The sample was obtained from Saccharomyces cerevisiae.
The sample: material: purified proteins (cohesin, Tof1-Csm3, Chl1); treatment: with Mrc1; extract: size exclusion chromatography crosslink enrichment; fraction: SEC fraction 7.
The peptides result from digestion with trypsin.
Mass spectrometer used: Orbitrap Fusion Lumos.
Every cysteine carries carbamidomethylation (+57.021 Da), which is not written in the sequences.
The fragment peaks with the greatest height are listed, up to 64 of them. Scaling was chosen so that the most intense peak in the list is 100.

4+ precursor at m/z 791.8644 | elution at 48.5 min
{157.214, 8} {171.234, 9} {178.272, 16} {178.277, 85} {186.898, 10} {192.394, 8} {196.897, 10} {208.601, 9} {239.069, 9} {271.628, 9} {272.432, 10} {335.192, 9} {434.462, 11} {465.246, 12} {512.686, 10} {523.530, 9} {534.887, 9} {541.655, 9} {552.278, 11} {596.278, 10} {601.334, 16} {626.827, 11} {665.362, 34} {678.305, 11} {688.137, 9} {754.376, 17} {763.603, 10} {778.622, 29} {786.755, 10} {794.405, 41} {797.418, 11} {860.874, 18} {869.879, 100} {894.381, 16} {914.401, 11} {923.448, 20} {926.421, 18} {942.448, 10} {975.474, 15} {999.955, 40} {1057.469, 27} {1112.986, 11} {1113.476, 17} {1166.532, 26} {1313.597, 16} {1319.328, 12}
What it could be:
1) HLDVSLEEQDFIPRPYESDSENNDTSK [fairly high, 90%]
Modifications: none
Chemical formula: C134H202N36O53
Calculated monoisotopic mass: 3163.4218 Da
Precursor error: +2.1 ppm
Bonds covered: 12 of 26
Taxon: Saccharomyces cerevisiae
Measured neutral mass: 3163.428 Da
Residues whose order the peaks leave open: H1-V4, P13-D19, S20-E21, N22-D24, T25-K27
Identified fragments: 335.192 -> y(3) | 465.246 -> b(4) | 552.278 -> b(5) | 665.362 -> b(6) | 678.305 -> y(6) | 794.405 -> b(7) | 860.874 -> y(15)-H2O 2+ | 869.879 -> y(15) 2+ | 894.381 -> y(8) | 923.448 -> b(8) | 926.421 -> y(16) 2+ | 999.955 -> y(17) 2+ | 1057.469 -> y(18) 2+ | 1112.986 -> y(19)-NH3 2+ | 1166.532 -> b(10) | 1313.597 -> b(11)